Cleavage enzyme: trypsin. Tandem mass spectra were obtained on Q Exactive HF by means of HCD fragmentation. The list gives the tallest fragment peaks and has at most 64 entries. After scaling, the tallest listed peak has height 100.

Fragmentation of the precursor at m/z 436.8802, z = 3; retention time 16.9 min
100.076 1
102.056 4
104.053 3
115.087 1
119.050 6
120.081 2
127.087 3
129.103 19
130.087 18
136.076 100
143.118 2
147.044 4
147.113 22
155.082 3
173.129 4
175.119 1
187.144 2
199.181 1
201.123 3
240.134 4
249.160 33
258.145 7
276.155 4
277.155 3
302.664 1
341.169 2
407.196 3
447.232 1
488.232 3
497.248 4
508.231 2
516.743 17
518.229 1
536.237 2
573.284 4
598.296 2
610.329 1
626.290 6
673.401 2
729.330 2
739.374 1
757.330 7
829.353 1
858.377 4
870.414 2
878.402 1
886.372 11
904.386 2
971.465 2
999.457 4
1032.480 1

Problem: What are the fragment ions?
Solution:
147.113: y1+ +K
276.155: y2+ +E
407.196: y3+ +M
536.237: y4+ +E
878.402: y7+ +ARD
488.232: y8++ +P
1032.480: y9+ +G
516.743: y9++
573.284: y10++ +L
277.155: b2+ +YL
129.103: y1-H2O+
130.087: y1-NH3+
258.145: y2-H2O+
518.229: y4-H2O+
508.231: b9-H2O++
249.160: a2+
127.087: GP-CO internal
155.082: GP internal
102.056: imm(E)
104.053: imm(M)
136.076: imm(Y)

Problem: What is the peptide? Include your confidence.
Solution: YLGPARDEMEK
How sure: secure, 99%

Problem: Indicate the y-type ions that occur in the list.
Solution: y1, y2, y3, y4, y7, y8, y9 and y10.

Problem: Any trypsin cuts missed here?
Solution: 1; cleavage was missed after R6.

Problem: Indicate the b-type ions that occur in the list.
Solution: b2.